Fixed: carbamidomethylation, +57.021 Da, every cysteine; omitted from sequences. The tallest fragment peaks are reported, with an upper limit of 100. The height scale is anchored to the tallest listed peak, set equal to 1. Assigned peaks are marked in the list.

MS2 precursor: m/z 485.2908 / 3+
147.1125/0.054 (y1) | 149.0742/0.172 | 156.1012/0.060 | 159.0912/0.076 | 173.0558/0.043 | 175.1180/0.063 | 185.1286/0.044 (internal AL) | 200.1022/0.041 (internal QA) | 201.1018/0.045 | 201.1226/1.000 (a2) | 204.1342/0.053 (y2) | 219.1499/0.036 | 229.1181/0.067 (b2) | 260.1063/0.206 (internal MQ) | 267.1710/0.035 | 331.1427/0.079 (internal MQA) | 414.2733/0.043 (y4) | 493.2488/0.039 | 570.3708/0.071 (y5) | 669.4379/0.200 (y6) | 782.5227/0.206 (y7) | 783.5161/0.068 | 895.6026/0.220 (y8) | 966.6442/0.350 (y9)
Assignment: DIMQALLVRPLGK, firm, 99%
Modified residues: none; Molecular formula: C65H116N18O17S; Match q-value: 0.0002; Protein match: Telomeric repeat-binding factor 2 (TERF2, Q15554); Residues: 123-135

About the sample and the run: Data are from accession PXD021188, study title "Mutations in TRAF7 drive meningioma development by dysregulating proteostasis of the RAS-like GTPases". Sample source (organism): Homo sapiens. Sample details: material: primary meningeal cells; extract: tryptic digest, total proteome. The peptides result from digestion with trypsin. Instrument: Q Exactive HF.